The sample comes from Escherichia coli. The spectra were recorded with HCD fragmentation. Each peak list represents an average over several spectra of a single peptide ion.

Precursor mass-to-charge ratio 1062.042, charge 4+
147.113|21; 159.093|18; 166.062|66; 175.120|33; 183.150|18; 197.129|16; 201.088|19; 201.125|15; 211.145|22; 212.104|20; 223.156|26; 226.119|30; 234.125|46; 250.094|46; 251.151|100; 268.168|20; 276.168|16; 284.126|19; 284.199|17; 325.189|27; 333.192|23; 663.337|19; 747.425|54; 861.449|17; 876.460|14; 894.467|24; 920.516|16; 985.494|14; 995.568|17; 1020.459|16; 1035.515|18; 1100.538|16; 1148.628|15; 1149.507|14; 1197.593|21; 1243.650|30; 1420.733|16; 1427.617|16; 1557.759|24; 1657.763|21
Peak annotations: 147.113 -> y1 +K; 333.192 -> y2 +W; 747.425 -> y6; 876.460 -> y7 +E; 995.568 -> b9; 1100.538 -> y9-H2O; 268.168 -> b3-H2O; 159.093 -> imm. W
Peptide: ATLLQLHFAFNGPFGDAM[Oxidation]AEQLKPLAESINQEPGFLWK [0.60] / something unlisted [0.40]